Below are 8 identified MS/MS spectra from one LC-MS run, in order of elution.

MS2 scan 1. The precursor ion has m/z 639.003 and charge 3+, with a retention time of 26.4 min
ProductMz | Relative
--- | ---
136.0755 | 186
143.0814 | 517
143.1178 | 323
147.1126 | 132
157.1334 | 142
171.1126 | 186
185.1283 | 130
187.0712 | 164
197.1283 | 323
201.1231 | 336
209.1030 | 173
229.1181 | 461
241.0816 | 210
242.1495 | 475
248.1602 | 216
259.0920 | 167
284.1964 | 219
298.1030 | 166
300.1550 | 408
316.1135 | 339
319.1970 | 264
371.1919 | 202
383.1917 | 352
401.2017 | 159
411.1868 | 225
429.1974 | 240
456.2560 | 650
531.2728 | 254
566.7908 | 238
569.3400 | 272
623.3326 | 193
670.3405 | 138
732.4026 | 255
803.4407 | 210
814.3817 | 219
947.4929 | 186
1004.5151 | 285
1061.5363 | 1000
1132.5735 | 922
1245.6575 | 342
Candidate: AAVEEGIIAGGGSAYIHATK, 99%
Mods: none
Formula: C84H135N23O28
Assignments: y1 at 147.1126; y2 at 248.1602; y3 at 319.1970; y4 at 456.2560; y5 at 569.3400; y6 at 732.4026; y7 at 803.4407; y9 at 947.4929; y10 at 1004.5151; y11 at 1061.5363; y11^2 at 531.2728; y12 at 1132.5735; y12^2 at 566.7908; y13 at 1245.6575; y13^2 at 623.3326; b2 at 143.0814; b3 at 242.1495; b4 at 371.1919; b7 at 670.3405; int AV-CO at 143.1178; int IA-CO at 157.1334; int AV at 171.1126; int IA at 185.1283; int EG at 187.0712; int VE-CO at 201.1231; int HA at 209.1030; int VE at 229.1181; int EE-H2O at 241.0816; int EE at 259.0920; int GII at 284.1964; int EEG-H2O at 298.1030; int AVE at 300.1550; int EEG at 316.1135; int AVEE at 429.1974; imm Y at 136.0755

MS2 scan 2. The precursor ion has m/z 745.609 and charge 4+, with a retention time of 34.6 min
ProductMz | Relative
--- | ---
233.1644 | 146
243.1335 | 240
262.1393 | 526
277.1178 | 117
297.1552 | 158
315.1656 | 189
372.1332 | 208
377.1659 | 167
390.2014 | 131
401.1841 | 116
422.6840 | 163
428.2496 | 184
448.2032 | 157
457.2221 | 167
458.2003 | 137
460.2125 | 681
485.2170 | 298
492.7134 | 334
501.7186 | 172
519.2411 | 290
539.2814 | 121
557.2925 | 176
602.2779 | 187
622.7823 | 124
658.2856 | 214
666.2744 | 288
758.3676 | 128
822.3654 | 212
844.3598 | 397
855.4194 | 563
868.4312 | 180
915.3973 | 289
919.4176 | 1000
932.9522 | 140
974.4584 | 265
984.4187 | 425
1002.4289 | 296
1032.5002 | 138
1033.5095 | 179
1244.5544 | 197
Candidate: M(+15.99)SHISTGGGASLEFLEGKELPGVM(+15.99)AADDK, 99%
Mods: oxidation on M1 and oxidation on M24
Formula: C126H203N33O46S2
Assignments: y2 at 262.1393; y3 at 377.1659; y4 at 448.2032; y5 at 519.2411; y6 at 666.2744; y8 at 822.3654; y9 at 919.4176; y9^2 at 460.2125; y10 at 1032.5002; y16^2 at 868.4312; y17^2 at 932.9522; b3 at 372.1332; b4 at 485.2170; b9 at 844.3598; b9^2 at 422.6840; b10 at 915.3973; b10^2 at 458.2003; b11 at 1002.4289; b11^2 at 501.7186; b13 at 1244.5544; b13^2 at 622.7823; b19^2 at 974.4584; y6-CH4SO at 602.2779; y8-CH4SO at 758.3676; y9-CH4SO at 855.4194; b11-H2O at 984.4187; b11-H2O^2 at 492.7134; a4 at 457.2221; int LE at 243.1335; int EF at 277.1178; int EGK-H2O at 297.1552; int EGK at 315.1656; int LEF at 390.2014; int PGVM(+15.99) at 401.1841; int LEGK at 428.2496

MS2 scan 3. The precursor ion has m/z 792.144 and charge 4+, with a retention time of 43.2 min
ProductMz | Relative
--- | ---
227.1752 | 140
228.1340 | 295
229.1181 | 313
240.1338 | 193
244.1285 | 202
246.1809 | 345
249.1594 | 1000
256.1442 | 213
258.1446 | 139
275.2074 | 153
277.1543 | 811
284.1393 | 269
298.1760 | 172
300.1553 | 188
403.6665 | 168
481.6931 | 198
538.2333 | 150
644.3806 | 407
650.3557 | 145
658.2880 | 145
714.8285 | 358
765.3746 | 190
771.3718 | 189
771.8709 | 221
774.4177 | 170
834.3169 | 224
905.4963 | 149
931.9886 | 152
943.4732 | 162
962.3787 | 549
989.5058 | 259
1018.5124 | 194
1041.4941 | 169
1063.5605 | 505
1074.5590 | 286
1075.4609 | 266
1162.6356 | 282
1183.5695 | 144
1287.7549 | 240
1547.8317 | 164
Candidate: SNNHM(+15.99)YAQIIDDTVGNTLVSASTLDKDVK, 90%
Mods: oxidation on M5
Formula: C133H217N37O50S
Assignments: y2 at 246.1809; y8 at 905.4963; y10 at 1063.5605; y11 at 1162.6356; y15 at 1547.8317; y15^2 at 774.4177; y18^2 at 931.9886; y19^2 at 989.5058; b7 at 834.3169; b8 at 962.3787; b8^2 at 481.6931; b9 at 1075.4609; b9^2 at 538.2333; int TVG-H2O at 240.1338; int TVG at 258.1446

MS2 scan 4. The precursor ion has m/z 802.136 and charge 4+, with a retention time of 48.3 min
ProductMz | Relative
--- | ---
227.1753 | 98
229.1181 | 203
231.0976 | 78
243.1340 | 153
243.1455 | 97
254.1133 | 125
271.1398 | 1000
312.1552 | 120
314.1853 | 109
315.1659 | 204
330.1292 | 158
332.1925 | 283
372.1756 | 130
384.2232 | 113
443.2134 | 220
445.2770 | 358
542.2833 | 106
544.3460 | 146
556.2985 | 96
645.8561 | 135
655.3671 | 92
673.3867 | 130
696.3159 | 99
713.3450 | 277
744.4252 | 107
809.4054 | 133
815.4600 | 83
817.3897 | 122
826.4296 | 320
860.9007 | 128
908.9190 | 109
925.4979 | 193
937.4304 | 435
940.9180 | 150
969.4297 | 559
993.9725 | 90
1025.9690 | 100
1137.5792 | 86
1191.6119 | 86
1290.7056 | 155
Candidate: NGVIEEALVETIGC(+57.02)SGM(+15.99)THSAAM(+15.99)AAEVLQGK, 99%
Mods: carbamidomethylation on C14, oxidation on M17 and oxidation on M23
Formula: C132H221N37O49S3
Assignments: y3 at 332.1925; y4 at 445.2770; y5 at 544.3460; y6 at 673.3867; y7 at 744.4252; y8 at 815.4600; y12 at 1191.6119; y16^2 at 817.3897; y17^2 at 860.9007; y18^2 at 940.9180; y19^2 at 969.4297; y20^2 at 1025.9690; b3 at 271.1398; b4 at 384.2232; b7 at 713.3450; b8 at 826.4296; b9 at 925.4979; y3-NH3 at 315.1659; y18-CH4SO^2 at 908.9190; y19-CH4SO^2 at 937.4304; y20-CH4SO^2 at 993.9725; b3-NH3 at 254.1133; b7-NH3 at 696.3159; b8-NH3 at 809.4054; b11-H2O at 1137.5792; a3 at 243.1455; int VE at 229.1181; int ET at 231.0976; int IE at 243.1340; int EEA at 330.1292; int IEE at 372.1756; int IEEA at 443.2134

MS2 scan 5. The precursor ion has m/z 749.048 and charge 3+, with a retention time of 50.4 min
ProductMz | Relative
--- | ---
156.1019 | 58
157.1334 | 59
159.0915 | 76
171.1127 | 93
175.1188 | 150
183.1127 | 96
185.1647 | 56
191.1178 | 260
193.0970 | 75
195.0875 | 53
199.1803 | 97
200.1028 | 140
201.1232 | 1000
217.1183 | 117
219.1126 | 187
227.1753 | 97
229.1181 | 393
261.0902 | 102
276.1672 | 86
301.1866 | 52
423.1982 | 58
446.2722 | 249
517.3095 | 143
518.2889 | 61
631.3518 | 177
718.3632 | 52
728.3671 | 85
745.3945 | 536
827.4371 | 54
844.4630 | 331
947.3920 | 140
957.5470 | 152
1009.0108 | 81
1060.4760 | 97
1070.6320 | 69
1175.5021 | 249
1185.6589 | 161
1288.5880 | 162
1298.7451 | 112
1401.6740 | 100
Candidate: DIMETYGHLDILVNNAGITR, 99%
Mods: none
Formula: C97H157N27O32S
Assignments: y1 at 175.1188; y2 at 276.1672; y4 at 446.2722; y5 at 517.3095; y6 at 631.3518; y7 at 745.3945; y8 at 844.4630; y9 at 957.5470; y10 at 1070.6320; y11 at 1185.6589; y12 at 1298.7451; y18^2 at 1009.0108; b2 at 229.1181; b8 at 947.3920; b9 at 1060.4760; b10 at 1175.5021; b11 at 1288.5880; b12 at 1401.6740; y7-NH3 at 728.3671; y8-NH3 at 827.4371; a2 at 201.1232; int GI at 171.1127; int GH at 195.0875; int IL-CO at 199.1803; int IL at 227.1753; int ME at 261.0902; int GHLD at 423.1982

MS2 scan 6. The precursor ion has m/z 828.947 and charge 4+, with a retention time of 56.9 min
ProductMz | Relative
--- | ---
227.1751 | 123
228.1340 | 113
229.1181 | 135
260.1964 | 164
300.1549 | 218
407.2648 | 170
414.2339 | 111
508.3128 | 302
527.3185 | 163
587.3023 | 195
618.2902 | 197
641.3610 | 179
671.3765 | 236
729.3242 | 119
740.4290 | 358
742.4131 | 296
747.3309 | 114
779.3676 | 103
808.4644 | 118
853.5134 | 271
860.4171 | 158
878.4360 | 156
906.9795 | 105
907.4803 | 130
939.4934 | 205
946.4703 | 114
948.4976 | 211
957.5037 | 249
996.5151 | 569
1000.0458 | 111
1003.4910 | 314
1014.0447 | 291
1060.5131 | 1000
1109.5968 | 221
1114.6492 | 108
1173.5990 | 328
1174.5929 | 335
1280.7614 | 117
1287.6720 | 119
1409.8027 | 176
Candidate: VADKLNVISNLLEKC(+57.02)DTLIIGGGM(+15.99)AYTFLK, 99%
Mods: carbamidomethylation on C15 and oxidation on M24
Formula: C148H246N36O45S2
Assignments: y2 at 260.1964; y3 at 407.2648; y4 at 508.3128; y5 at 671.3765; y6 at 742.4131; y8 at 946.4703; y9 at 1003.4910; y10 at 1060.5131; y11 at 1173.5990; y11^2 at 587.3023; b4 at 414.2339; b5 at 527.3185; b6 at 641.3610; b7 at 740.4290; b8 at 853.5134; b12 at 1280.7614; b13 at 1409.8027; b16^2 at 906.9795; b17^2 at 957.5037; b18^2 at 1014.0447; y9-CH4SO at 939.4934; y10-CH4SO at 996.5151; y11-CH4SO at 1109.5968; b17-H2O^2 at 948.4976; int LL at 227.1751; int LN at 228.1340; b16^2 M+1 at 907.4803; y11 M+1 at 1174.5929

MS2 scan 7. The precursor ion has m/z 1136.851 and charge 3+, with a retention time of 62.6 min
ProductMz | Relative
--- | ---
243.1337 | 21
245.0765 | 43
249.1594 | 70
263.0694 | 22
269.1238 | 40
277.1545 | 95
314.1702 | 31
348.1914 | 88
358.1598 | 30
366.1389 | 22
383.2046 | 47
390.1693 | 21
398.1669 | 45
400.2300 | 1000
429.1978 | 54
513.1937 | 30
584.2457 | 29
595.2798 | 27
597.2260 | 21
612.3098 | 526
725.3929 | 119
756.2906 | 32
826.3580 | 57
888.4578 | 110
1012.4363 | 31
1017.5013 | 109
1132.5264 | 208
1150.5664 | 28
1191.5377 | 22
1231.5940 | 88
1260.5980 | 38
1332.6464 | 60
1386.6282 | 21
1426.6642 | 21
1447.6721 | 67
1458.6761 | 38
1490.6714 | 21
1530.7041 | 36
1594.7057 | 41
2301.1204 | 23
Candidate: ALEDPNGEWGDKIM(+15.99)ELM(+15.99)DTVDEYIPDPQR, 99%
Mods: oxidation on M14 and oxidation on M17
Formula: C146H222N36O54S2
Assignments: y3 at 400.2300; y5 at 612.3098; y6 at 725.3929; y7 at 888.4578; y8 at 1017.5013; y9 at 1132.5264; y10 at 1231.5940; y11 at 1332.6464; y12 at 1447.6721; y13 at 1594.7057; y25^2 at 1490.6714; b3 at 314.1702; b4 at 429.1978; b8 at 826.3580; b9 at 1012.4363; y3-NH3 at 383.2046; y5-NH3 at 595.2798; y13-CH4SO at 1530.7041; y25-CH4SO^2 at 1458.6761; int LE at 243.1337; int ED at 245.0765; int YI-CO at 249.1594; int M(+15.99)D at 263.0694; int PNG at 269.1238; int YI at 277.1545; int LED at 358.1598; int IM(+15.99)E at 390.1693; int PNGE at 398.1669; int PNGEW at 584.2457

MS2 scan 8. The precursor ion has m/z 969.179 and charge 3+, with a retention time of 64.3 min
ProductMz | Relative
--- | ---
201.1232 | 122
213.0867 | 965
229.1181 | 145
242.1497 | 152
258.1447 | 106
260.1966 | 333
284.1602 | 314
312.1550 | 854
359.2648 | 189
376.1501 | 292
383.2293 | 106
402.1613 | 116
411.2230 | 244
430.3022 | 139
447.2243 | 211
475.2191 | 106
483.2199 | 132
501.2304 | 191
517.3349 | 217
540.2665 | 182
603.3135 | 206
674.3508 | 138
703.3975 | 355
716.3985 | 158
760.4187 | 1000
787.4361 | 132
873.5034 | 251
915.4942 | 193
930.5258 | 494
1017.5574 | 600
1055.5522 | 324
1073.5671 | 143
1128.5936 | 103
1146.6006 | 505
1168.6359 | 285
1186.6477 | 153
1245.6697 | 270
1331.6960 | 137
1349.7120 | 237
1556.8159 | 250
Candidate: IGAVDFLAQGTIYPDVVESGLGGESAVIK, 99%
Mods: none
Formula: C131H209N31O43
Assignments: y2 at 260.1966; y3 at 359.2648; y4 at 430.3022; y5 at 517.3349; y7 at 703.3975; y8 at 760.4187; y9 at 873.5034; y10 at 930.5258; y11 at 1017.5574; y12 at 1146.6006; y13 at 1245.6697; y16 at 1556.8159; b3 at 242.1497; b6 at 603.3135; b7 at 716.3985; b8 at 787.4361; b9 at 915.4942; b11 at 1073.5671; b12 at 1186.6477; b13 at 1349.7120; y12-H2O at 1128.5936; b11-H2O at 1055.5522; b12-H2O at 1168.6359; b13-H2O at 1331.6960; int VE-CO at 201.1232; int PD at 213.0867; int VE at 229.1181; int SGL at 258.1447; int PDV at 312.1550; int YPD at 376.1501; int PDVV at 411.2230; int DFLA at 447.2243; int YPDV at 475.2191; int PDVVE at 540.2665

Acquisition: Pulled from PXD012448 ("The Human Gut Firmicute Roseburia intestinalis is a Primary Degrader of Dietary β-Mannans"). Taxonomy: Roseburia intestinalis L1-82. Experimental condition: strain: L1-82; genome: PRJNA30005; medium: YCFA with 0.5% glucose; time: mid-exponential phase. The protein sample was treated with trypsin for digestion. Tandem mass spectra were obtained on Q Exactive by means of HCD fragmentation.